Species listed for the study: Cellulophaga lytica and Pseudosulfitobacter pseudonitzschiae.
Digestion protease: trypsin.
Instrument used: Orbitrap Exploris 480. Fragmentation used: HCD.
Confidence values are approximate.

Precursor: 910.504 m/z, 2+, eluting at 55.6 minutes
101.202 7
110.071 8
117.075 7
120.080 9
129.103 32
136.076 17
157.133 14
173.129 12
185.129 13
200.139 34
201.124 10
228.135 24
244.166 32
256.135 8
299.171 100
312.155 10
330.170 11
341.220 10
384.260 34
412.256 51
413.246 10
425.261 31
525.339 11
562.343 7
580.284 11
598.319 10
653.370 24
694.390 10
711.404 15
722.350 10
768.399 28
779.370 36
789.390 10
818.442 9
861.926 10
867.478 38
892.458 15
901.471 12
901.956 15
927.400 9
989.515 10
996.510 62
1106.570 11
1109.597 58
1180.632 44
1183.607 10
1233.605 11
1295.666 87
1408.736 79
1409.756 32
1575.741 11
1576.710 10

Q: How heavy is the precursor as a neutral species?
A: Subtract 1.00728 from the m/z and multiply the result by 2: 1818.993 Da.

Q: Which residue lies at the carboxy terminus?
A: Arginine, R.

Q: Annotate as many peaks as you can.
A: 425.261 is y3 +HLR | 653.370 is y5 +LD | 768.399 is y6 +D | 867.478 is y7 +V | 996.510 is y8 +E | 1109.597 is y9 +L | 1180.632 is y10 +A | 1295.666 is y11 +D | 1408.736 is y12 +L | 818.442 is y14++ +NI | 185.129 is b2 +AI | 299.171 is b3 +N | 412.256 is b4 +I | 525.339 is b5 +L | 711.404 is b7 +DA | 157.133 is a2 | 384.260 is a4 | 200.139 is internal IN-CO | 228.135 is internal IN | 341.220 is internal INI | 110.071 is H immonium

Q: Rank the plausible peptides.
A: AINILDALEVDLDHLR (99%)

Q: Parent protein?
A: ATPase AAA-2 domain protein (Celly_2413, F0RHG4, Cellulophaga lytica), residues 45 to 60.

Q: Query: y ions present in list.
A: y3, y5, y6, y7, y8, y9, y10, y11, y12 and y14.

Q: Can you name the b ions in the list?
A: b2, b3, b4, b5 and b7.

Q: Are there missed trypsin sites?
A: Zero.